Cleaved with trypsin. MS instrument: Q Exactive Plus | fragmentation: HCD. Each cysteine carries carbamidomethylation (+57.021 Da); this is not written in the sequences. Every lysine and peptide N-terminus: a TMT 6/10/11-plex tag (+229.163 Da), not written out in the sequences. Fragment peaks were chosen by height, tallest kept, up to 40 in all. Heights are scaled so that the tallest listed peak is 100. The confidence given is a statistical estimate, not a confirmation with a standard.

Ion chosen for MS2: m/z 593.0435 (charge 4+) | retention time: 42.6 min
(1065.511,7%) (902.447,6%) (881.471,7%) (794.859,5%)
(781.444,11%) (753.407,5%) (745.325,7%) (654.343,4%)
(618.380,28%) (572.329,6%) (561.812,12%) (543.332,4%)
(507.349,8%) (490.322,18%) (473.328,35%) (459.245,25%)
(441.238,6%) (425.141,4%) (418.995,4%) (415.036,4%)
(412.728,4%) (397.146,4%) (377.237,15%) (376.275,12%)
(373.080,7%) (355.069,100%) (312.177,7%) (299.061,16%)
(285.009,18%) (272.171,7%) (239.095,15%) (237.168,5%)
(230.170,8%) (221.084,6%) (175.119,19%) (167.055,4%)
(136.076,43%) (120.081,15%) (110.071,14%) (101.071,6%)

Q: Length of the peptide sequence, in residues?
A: It has 17 residues.

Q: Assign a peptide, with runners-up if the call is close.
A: FLQYVDDGHYDNTIFHR (prob. 99%)

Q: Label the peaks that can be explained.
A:
immonium Q	101.071
immonium H	110.071
immonium F	120.081
immonium Y	136.076
y1	175.119
intact tag	230.170
y2	312.177
b1	377.237
int DDGH	425.141
y3-H2O	441.238
y3	459.245
b2	490.322
y4	572.329
b3	618.380
y12 2+	745.325
b4	781.444
y13 2+	794.859
y7	902.447
y8	1065.511